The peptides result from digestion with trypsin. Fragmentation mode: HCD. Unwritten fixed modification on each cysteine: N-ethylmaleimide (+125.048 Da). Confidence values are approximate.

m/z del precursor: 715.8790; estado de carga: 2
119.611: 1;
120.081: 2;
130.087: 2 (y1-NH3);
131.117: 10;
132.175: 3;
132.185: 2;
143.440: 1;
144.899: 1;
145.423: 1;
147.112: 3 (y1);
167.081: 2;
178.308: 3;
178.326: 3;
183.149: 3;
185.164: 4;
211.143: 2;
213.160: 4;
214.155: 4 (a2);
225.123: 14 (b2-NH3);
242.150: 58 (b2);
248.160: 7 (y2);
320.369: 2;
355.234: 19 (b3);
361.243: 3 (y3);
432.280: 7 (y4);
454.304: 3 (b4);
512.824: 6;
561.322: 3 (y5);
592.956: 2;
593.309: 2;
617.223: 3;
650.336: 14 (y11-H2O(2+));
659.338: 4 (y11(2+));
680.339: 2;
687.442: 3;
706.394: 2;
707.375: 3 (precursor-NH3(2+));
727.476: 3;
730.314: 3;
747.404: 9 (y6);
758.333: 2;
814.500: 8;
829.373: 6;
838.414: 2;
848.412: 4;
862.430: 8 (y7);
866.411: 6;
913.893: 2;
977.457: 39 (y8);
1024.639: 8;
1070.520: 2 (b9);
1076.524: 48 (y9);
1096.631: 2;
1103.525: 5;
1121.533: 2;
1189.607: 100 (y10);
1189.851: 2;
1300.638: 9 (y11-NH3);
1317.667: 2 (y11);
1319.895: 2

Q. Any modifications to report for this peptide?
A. No modifications to list.

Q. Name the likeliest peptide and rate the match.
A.
* IQLVDDWEAITK	99%
Apparently also in the isolation window: LVEHNSWPSAPLSSPIIGLK [z=3] - 213.160 is b2, 680.339 is b6, 814.500 is y8, 866.411 is b7, 1024.639 is y10, 1121.533 is b10